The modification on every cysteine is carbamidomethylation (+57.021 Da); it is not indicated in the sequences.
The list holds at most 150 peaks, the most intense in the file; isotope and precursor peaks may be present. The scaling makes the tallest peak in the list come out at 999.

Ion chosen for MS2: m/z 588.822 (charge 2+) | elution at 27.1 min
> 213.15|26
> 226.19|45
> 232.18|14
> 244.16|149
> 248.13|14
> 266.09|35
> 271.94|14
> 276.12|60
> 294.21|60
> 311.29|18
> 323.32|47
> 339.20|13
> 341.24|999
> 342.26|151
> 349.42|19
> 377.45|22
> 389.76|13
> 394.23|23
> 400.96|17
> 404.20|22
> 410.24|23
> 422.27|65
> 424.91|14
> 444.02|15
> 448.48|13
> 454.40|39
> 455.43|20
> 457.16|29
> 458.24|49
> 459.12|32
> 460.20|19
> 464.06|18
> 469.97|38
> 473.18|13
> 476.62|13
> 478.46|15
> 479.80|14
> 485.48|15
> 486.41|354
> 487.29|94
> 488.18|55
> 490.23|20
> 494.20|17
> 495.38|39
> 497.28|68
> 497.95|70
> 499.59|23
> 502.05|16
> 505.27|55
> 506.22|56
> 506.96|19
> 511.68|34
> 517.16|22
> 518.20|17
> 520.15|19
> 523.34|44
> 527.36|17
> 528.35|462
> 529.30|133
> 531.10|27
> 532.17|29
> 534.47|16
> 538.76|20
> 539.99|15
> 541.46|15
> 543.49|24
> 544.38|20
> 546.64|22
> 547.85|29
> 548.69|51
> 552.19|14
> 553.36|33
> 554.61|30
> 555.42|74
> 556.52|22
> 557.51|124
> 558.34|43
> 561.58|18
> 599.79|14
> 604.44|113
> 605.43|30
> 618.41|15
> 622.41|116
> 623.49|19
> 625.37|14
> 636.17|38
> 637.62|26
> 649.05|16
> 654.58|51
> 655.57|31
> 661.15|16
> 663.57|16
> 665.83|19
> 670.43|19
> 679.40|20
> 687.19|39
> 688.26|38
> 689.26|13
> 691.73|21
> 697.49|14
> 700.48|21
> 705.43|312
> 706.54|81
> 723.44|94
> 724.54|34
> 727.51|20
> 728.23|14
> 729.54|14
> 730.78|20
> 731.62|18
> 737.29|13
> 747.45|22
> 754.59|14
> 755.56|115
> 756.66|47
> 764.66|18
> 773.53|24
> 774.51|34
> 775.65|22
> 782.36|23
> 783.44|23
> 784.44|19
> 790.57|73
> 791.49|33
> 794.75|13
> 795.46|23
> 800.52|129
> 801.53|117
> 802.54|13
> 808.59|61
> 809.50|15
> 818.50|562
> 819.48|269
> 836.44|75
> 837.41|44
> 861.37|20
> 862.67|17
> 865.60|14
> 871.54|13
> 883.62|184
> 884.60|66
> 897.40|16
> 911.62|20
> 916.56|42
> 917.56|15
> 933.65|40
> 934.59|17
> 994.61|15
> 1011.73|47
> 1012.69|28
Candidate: [Formyl]-HQQTVTIPPK
Match probability: 90%
Mods: formylation on the N-terminus
Molecular formula: C52H85N15O16
Monoisotopic mass: 1175.6299 Da
Bond coverage: 8 of 9
From protein: Complement C3 (C3, P01024)
Neutral mass: 1175.629 Da
What each peak is:
m/z 244.16: y2
m/z 341.24: y3
m/z 454.40: y4
m/z 555.42: y5
m/z 654.58: y6
m/z 755.56: y7
m/z 883.62: y8
m/z 1011.73: y9
m/z 294.21: b2
m/z 422.27: b3
m/z 523.34: b4
m/z 622.41: b5
m/z 723.44: b6
m/z 836.44: b7
m/z 933.65: b8
m/z 226.19: y2-H2O
m/z 323.32: y3-H2O
m/z 276.12: b2-H2O
m/z 404.20: b3-H2O
m/z 505.27: b4-H2O
m/z 506.22: b4-NH3
m/z 604.44: b5-H2O
m/z 705.43: b6-H2O
m/z 818.50: b7-H2O
m/z 916.56: b8-NH3
m/z 394.23: a3
m/z 495.38: a4
m/z 556.52: y5 M+1
m/z 623.49: b5 M+1
m/z 706.54: b6-H2O M+1
m/z 724.54: b6 M+1
m/z 756.66: y7 M+1
m/z 837.41: b7 M+1
m/z 884.60: y8 M+1
m/z 917.56: b8-NH3 M+1
m/z 934.59: b8 M+1

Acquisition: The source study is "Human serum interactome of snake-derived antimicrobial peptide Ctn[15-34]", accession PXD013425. The sample material stems from Homo sapiens. Proteins were proteolysed with trypsin. How were the spectra acquired? On LTQ Orbitrap Velos, using CID. Fragment masses are of low resolution, good to about 0.5 m/z.